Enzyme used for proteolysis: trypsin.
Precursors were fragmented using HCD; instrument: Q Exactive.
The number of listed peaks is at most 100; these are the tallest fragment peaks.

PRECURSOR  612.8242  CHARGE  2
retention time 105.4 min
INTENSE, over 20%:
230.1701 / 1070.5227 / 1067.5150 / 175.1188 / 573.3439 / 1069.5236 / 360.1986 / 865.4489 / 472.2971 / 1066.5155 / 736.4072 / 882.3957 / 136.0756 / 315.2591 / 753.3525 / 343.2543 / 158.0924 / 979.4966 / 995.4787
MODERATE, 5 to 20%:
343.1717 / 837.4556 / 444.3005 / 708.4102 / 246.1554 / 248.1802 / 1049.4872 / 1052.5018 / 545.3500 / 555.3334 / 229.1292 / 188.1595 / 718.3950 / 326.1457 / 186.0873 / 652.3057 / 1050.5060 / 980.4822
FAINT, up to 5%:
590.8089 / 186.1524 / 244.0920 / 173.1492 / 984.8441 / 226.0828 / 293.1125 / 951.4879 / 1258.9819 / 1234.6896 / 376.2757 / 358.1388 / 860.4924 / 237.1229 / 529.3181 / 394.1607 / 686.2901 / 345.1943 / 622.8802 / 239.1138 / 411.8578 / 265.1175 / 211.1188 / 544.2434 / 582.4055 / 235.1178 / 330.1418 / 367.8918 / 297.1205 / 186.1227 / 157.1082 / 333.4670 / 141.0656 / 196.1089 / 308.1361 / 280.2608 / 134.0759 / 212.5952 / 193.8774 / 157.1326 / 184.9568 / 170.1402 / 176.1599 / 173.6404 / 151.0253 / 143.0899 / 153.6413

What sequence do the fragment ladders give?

The neutral mass of the precursor (m/z 612.8242, 2+) is 1223.634 Da.

y-ion series, C-terminus onward, starting at 19.018 (water plus a proton):
y1 175.1188: +156.1010 = R
y2 246.1554: +71.0366 = A
y3 360.1986: +114.0432 = N
y5 652.3057: +292.1071 = a mass that would fit E + Y
y6 753.3525: +101.0468 = T
y7 882.3957: +129.0432 = E
Difference between MH+ and the last y ion: 342.25 = L/I with the terminal +229.16

For the b series, read from the N-terminus and start from a proton (1.007):
b1 343.2543: +342.2470 = L/I with the terminal +229.16
b2 472.2971: +129.0428 = E
b3 573.3439: +101.0468 = T
b4 736.4072: +163.0633 = Y
b5 865.4489: +129.0417 = E
b6 979.4966: +114.0477 = N
From the final b ion to the full peptide (MH+, water subtracted): 227.13 = a mass that would fit A + R, or L/I + N, or Q + V

Match: [TMT6plex]-LETYENAR, calculated mass 1223.635 Da. The masses do not tell L from I, so that choice is not read from the ladders.

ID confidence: near certain, 99%
Fragment assignments: imm. Y = 136.0756, y1-H2O = 157.1082, y1-NH3 = 158.0924, y1 = 175.1188, internal NA = 186.0873, internal EN-H2O = 226.0828, y2-NH3 = 229.1292, intact tag = 230.1701, internal TY-CO = 237.1229, internal EN = 244.0920, y2 = 246.1554, internal TY = 265.1175, internal YE = 293.1125, a1 = 315.2591, y3-NH3 = 343.1717, b1 = 343.2543, y3 = 360.1986, internal ETY = 394.1607, a2 = 444.3005, b2 = 472.2971, a3 = 545.3500, b3-H2O = 555.3334, b3 = 573.3439, y5 = 652.3057, a4 = 708.4102, b4-H2O = 718.3950, b4 = 736.4072, y6 = 753.3525, a5 = 837.4556, b5 = 865.4489, y7 = 882.3957, b6 = 979.4966